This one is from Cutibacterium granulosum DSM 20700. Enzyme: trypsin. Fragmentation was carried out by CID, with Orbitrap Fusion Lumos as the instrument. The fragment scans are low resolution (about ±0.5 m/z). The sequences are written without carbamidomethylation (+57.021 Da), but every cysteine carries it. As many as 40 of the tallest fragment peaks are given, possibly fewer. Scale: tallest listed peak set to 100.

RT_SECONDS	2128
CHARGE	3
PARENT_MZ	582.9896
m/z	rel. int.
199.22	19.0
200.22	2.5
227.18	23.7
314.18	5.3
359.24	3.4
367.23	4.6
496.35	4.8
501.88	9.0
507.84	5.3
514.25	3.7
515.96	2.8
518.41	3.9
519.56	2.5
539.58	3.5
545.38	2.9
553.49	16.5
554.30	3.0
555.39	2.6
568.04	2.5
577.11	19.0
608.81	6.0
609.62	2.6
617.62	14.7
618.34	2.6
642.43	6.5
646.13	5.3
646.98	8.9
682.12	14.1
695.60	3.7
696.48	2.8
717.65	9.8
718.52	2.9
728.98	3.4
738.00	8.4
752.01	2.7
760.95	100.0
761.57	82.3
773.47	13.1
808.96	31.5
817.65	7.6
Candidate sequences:
* ILSAEQPLSIQAHPSR	99%
Elemental formula: C76H127N23O24; Monoisotopic mass: 1745.9424 Da; Mass error: +2.6 ppm; Matched intensity: 53%; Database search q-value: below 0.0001; Source protein: mannose-6-phosphate isomerase (H641_03148, U1GKR4); Position in protein: 94-109; Organism: Cutibacterium granulosum
Peaks accounted for: a2 (199.22), b2 (227.18), b3 (314.18), y3 (359.24), b4-H2O (367.23), b5 (514.25), y10²⁺ (553.49), parent-H2O³⁺ (577.11), y11²⁺ or b12-H2O²⁺ (617.62), b6 (642.43), y12²⁺ (682.12), y13²⁺ (717.65), y14²⁺ (760.95), y15²⁺ (817.65)